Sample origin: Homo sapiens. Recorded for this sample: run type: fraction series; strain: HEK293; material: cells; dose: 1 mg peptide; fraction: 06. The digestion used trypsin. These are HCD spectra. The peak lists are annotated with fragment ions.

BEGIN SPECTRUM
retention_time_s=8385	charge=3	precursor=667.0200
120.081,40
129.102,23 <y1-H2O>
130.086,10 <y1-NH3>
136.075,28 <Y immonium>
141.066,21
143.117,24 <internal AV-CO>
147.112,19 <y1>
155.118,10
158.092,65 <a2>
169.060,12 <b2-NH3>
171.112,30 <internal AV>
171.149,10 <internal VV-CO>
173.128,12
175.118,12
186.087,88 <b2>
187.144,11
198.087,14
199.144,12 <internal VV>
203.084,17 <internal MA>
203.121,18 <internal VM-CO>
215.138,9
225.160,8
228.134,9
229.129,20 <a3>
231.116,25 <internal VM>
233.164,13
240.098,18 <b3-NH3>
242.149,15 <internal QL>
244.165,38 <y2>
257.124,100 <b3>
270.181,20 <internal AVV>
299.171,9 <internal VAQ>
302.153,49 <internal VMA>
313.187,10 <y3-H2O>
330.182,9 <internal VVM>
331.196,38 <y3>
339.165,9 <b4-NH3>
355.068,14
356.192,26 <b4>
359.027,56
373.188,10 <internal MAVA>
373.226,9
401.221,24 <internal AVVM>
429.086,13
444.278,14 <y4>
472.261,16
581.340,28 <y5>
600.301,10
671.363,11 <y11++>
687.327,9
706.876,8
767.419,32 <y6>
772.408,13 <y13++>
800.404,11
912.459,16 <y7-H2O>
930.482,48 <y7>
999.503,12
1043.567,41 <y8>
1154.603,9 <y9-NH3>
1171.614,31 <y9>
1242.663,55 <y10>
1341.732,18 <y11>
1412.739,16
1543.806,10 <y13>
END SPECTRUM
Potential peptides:
1. NAAVVMAVAQLYWHISPK via the M+1 peak - fairly confident
PTMs: none
Elemental formula: C93H144N24O23S
Intensity explained: 77%
Measured neutral mass: 1998.038 Da (M+1 peak)
Residues whose order the peaks leave open: N1-A2, M6-A7